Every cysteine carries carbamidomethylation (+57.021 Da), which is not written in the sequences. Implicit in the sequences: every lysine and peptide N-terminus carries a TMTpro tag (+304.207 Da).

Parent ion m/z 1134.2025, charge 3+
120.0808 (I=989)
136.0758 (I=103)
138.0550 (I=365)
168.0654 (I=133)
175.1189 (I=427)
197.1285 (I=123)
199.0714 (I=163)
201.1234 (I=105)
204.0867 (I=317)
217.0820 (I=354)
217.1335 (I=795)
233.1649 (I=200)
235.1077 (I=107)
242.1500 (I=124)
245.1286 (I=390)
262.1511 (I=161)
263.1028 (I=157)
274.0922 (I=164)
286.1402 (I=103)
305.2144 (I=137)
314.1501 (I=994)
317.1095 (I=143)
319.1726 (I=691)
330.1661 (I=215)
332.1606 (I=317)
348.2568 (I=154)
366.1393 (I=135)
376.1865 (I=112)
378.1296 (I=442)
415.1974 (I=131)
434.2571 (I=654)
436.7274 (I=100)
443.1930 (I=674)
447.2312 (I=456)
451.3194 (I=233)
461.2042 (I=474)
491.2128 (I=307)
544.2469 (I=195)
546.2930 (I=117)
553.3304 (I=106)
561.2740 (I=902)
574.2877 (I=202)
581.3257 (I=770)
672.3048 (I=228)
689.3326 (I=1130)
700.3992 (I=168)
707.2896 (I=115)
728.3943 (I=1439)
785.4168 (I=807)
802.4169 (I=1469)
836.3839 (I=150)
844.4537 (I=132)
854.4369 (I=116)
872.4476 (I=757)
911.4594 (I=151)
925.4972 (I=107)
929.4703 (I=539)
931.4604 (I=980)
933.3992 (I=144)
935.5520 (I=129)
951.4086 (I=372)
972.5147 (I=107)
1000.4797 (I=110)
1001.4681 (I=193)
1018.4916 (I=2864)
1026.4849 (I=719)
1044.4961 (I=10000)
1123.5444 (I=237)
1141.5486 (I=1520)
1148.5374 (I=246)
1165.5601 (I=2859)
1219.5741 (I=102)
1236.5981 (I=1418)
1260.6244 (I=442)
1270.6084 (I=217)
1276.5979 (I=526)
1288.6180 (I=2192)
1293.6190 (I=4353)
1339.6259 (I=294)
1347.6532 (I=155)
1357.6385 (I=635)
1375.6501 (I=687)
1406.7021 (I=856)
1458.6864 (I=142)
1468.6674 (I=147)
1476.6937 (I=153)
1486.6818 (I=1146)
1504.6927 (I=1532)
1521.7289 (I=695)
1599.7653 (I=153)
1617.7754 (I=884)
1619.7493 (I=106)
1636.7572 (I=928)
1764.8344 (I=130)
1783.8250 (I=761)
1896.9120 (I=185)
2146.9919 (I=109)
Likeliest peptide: EFFGSGDPFSELFDDLGAFSELQNQGSR [0.99]
Theoretical neutral mass: 3399.5856 Da
Mass error: +0.0 ppm
Matched intensity: 92%
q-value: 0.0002
Precursor neutral mass: 3399.586 Da
Fragment assignments:
120.0808  imm. F
175.1189  y1+
199.0714  internal SE-H2O
217.0820  internal SE
217.1335  internal PF-CO
235.1077  internal FS
242.1500  internal LQ
245.1286  internal PF
262.1511  y2+
263.1028  internal FD
286.1402  internal DLG
305.2144  tag ion
314.1501  internal PFS-H2O
317.1095  internal GSGD
319.1726  y3+
330.1661  internal SEL
332.1606  internal PFS
376.1865  internal LFD
378.1296  internal FDD
434.2571  b1+
447.2312  y4+
461.2042  internal PFSE
491.2128  internal LFDD
544.2469  y5-NH3+
553.3304  a2+
561.2740  y5+
574.2877  internal PFSEL
581.3257  b2+
672.3048  y6-NH3+
689.3326  y6+
700.3992  a3+
728.3943  b3+
785.4168  b4+
802.4169  y7+
844.4537  a5+
854.4369  b5-H2O+
872.4476  b5+
911.4594  b6-H2O+
929.4703  b6+
931.4604  y8+
1000.4797  y9-H2O+
1001.4681  y9-NH3+
1018.4916  y9+
1026.4849  b7-H2O+
1044.4961  b7+
1123.5444  b8-H2O+
1141.5486  b8+
1148.5374  y10-NH3+
1165.5601  y10+
1219.5741  y11-NH3+
1236.5981  y11+
1260.6244  a9+
1270.6084  b9-H2O+
1276.5979  y12-NH3+
1288.6180  b9+
1293.6190  y12+
1347.6532  a10+
1357.6385  b10-H2O+
1375.6501  b10+
1406.7021  y13+
1476.6937  a11+
1486.6818  b11-H2O+
1504.6927  b11+
1521.7289  y14+
1599.7653  b12-H2O+
1617.7754  b12+
1636.7572  y15+
1764.8344  b13+
1783.8250  y16+
1896.9120  y17+
2146.9919  b17-H2O+

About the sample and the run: The origin of the sample is Rattus norvegicus. Sample conditions: material: hippocampus; time: young adult (8 weeks old at start); tmt mix: ethanol gavage and water gavage rats; fraction: 1. Proteolysis: trypsin. The mass spectrometer used for acquisition was Q Exactive HF.